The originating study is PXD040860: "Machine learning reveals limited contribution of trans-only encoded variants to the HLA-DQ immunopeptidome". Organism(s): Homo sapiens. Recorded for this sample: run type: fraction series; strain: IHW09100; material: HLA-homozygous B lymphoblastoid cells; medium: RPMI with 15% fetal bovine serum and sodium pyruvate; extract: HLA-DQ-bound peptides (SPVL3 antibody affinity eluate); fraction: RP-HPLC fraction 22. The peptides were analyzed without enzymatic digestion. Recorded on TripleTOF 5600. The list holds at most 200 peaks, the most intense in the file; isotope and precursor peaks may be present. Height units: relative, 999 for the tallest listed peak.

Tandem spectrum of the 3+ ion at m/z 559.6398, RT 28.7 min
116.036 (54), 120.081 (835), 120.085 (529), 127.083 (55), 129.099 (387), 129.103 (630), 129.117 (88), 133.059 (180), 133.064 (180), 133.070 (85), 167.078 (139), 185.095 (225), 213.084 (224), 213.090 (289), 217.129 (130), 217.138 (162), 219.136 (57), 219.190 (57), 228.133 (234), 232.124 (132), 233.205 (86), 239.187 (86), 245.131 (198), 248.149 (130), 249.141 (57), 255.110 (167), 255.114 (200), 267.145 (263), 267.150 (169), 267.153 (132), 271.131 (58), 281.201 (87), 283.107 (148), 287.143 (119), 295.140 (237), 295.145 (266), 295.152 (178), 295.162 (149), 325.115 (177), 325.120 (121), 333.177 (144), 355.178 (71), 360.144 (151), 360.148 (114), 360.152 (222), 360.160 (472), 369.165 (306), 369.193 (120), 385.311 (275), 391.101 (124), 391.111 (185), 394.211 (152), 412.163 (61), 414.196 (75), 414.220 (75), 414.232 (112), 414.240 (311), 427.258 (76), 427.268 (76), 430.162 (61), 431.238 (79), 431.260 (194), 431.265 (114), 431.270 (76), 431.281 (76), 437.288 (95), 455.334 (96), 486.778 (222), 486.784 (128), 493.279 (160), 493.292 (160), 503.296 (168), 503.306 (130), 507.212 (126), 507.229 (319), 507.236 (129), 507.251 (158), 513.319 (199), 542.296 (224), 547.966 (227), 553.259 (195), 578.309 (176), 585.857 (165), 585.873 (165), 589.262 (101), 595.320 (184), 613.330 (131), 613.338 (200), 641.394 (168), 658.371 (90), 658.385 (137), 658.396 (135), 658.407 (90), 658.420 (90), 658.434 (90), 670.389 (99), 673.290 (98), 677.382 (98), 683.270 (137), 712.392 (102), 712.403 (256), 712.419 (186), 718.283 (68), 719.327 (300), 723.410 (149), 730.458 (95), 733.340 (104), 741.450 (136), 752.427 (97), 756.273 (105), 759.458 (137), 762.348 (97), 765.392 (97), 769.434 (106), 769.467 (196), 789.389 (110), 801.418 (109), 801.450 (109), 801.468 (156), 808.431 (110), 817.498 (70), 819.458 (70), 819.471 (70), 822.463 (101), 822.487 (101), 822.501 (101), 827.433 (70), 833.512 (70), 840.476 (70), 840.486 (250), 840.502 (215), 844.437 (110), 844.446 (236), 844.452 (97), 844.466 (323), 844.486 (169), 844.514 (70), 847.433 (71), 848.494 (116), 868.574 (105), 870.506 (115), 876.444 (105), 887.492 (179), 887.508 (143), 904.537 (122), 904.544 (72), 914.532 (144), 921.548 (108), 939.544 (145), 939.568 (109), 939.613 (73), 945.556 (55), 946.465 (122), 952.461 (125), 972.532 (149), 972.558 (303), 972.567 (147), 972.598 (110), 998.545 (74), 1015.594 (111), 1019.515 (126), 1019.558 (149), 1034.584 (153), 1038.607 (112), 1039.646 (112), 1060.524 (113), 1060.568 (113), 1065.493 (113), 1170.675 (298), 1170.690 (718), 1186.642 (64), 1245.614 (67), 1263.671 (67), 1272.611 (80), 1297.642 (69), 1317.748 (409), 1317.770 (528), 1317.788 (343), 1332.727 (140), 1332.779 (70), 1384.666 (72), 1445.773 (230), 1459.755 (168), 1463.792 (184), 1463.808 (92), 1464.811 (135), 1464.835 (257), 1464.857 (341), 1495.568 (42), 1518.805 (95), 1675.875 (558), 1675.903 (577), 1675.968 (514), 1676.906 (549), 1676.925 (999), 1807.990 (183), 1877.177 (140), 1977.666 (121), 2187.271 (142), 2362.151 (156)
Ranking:
1. DPFFVVKGEVQKAVN, 0.99
Theoretical neutral mass: 1675.8934 Da
Error: +2.5 ppm
Backbone bonds with an ion: 10 of 14
Protein's organism: Homo sapiens
Residues the ladder does not order: D1-P2, V10-Q11, K12-A13
Peak assignments: y1-NH3 116.04; F immonium 120.08; y1 133.06; a2 185.10; b2 213.08; y2 232.12; b3 360.15; y7(2+) 394.21; internal-GEVQ 414.20; y8-NH3(2+) 414.22; internal-VKGE 414.23; y4-NH3 414.24; internal-VQKA 427.27; y4 431.26; y9(2+) 486.78; internal-FFVV 493.28; b4 507.23; y5-NH3 542.30; y11(2+) 585.86; y6 658.39; b13(2+) 723.41; y7-H2O 769.43; y8-NH3 827.43; y8 844.45; y9 972.56; b9 1019.56; y11 1170.69; y12 1317.75; b13 1445.77; y13 1464.84; precursor 1676.91